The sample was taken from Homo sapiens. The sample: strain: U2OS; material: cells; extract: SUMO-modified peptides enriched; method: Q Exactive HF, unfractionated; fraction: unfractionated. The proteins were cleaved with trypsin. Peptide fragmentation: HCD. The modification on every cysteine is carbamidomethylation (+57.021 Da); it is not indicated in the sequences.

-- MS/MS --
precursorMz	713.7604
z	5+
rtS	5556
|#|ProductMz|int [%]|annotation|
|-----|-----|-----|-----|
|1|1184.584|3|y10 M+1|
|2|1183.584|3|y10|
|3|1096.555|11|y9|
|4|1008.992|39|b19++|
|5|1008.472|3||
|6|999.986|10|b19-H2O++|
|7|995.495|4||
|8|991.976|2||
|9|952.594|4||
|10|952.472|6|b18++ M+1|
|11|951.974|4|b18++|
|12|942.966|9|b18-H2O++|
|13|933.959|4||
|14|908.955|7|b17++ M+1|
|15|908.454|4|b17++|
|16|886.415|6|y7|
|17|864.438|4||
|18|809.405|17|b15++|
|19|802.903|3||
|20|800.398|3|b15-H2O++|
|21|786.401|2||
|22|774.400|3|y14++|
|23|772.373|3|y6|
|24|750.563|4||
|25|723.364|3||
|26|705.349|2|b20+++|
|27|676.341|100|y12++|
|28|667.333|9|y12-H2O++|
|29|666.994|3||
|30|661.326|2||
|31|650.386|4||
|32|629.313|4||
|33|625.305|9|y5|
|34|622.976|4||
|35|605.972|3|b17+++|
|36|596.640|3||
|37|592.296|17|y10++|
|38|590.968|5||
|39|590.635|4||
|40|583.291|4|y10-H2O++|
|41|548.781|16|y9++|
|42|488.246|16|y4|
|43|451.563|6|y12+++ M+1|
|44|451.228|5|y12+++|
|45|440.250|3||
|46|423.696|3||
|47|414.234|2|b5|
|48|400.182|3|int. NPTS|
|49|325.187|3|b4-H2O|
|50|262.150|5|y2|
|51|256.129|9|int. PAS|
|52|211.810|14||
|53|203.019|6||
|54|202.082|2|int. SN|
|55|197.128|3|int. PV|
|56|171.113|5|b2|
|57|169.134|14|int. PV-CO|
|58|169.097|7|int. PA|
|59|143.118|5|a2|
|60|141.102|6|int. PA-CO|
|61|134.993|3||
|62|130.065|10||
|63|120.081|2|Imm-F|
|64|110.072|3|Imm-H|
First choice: GITAAFKPTSQHYTNPTSNPVPASPINFHPESR via the M+1 peak
ID confidence: 90%
Also possible: n/a
Chemical formula: C159H239N45O49 | Monoisotopic mass: 3562.7593 Da | Intensity explained: 79% | Bonds covered: 15 of 32 | Neutral mass: 3563.766 Da (M+1 peak) | Stretches of unproven order: G1-I2, T3-A5, F6-N15, P16-T17, P22-A23, P25-I26, P30-E31, S32-R33